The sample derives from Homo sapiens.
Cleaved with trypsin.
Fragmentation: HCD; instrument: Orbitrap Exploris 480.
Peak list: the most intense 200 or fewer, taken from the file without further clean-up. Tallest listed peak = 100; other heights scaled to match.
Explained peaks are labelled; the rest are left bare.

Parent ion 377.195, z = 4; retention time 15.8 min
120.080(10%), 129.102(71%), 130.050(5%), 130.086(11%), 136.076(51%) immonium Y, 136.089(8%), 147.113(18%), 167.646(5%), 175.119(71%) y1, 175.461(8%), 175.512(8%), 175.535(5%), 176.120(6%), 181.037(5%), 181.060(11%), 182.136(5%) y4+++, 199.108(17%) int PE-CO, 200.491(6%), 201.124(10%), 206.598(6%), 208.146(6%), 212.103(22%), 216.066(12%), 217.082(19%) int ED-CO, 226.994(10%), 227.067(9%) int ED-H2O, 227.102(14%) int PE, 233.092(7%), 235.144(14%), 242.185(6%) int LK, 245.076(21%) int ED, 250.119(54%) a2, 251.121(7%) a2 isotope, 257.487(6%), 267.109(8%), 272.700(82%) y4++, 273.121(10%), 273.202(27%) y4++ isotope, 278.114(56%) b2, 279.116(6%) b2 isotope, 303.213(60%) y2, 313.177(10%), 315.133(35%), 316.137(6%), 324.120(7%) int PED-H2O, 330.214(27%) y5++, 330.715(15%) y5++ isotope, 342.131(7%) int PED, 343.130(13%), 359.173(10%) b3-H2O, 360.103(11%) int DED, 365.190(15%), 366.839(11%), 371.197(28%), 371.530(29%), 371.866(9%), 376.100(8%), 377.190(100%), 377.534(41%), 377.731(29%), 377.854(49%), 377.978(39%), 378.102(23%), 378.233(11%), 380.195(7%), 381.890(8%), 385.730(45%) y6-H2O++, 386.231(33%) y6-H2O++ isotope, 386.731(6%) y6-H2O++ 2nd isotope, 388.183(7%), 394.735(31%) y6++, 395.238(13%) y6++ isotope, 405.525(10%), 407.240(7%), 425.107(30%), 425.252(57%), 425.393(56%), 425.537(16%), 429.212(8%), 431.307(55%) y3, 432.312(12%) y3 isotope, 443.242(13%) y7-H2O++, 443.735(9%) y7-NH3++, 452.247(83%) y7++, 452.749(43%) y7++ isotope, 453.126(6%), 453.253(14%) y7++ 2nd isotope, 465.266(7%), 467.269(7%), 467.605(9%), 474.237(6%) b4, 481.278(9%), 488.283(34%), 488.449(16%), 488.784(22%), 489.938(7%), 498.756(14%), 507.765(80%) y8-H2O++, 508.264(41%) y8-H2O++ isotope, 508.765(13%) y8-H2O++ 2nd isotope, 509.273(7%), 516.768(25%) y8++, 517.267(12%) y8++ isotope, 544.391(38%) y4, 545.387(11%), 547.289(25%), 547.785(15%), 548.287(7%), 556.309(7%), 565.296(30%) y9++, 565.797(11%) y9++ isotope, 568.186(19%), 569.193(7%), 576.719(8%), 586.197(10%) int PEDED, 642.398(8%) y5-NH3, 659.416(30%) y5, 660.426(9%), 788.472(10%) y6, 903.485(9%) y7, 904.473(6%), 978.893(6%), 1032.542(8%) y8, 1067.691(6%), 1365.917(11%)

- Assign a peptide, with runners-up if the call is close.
  #1 NYVPEDEDLKKR - 0.99